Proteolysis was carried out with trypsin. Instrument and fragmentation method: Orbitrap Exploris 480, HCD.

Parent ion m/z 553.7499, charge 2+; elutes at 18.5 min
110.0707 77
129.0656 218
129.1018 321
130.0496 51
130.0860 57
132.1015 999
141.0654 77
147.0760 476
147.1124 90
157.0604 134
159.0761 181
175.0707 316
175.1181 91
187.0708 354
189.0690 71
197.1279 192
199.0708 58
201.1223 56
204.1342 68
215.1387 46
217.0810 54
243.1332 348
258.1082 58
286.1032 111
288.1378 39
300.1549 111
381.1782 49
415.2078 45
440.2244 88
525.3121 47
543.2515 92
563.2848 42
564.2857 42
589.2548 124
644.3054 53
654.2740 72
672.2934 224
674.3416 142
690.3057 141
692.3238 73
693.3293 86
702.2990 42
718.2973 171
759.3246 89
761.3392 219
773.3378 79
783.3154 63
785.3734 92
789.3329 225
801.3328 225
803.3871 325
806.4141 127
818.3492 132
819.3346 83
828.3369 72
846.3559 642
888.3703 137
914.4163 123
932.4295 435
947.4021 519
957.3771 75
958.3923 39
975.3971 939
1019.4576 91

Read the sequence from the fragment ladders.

The neutral mass calculated from the precursor m/z 553.7499 and charge 2+ is 1105.485 Da.

y fragments, read from the C-terminus, starting with one water and one proton (19.018):
y1 132.1015: +113.0837 = L/I
y? 674.3416: +542.2401 = residues not identified by this step
y? 803.3871: +129.0455 = E
y? 932.4295: +129.0424 = E
y? 1019.4576: +87.0281 = S
From the final y ion to the full peptide (MH+): 87.03 = S

Reading the b ions from the N-terminus, with a proton (1.007) as the start:
b2 175.0707: +174.0634 = a gap that fits A + C, or S + S (order open)
b? 589.2548: +414.1841 = residues not identified by this step
b? 718.2973: +129.0425 = E
b? 789.3329: +71.0356 = A
b? 846.3559: +57.0230 = G
b? 975.3971: +129.0412 = E
From: last b ion; to: whole peptide (MH+ - H2O); difference: 113.08 = L/I

From b 589.2548, y 674.3416 and the neutral mass: 156.10 = R

The peptide comes out as SSEEREAGEI, calculated mass 1105.489 Da. Caveat: nothing in these steps tells L from I.

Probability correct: 0.99
Peaks accounted for: 129.0656 int AG, 132.1015 y1, 147.0760 a2, 157.0604 b2-H2O, 159.0761 int GE-CO, 175.0707 b2, 187.0708 int GE, 199.0708 int SE-H2O, 217.0810 int SE, 243.1332 y2-H2O, 258.1082 int EAG, 286.1032 b3-H2O, 300.1549 y3-H2O, 589.2548 b5, 674.3416 y6, 690.3057 a6, 718.2973 b6, 761.3392 a7, 785.3734 y7-H2O, 789.3329 b7, 803.3871 y7, 828.3369 b8-H2O, 846.3559 b8, 914.4163 y8-H2O, 932.4295 y8, 947.4021 a9, 975.3971 b9, 1019.4576 y9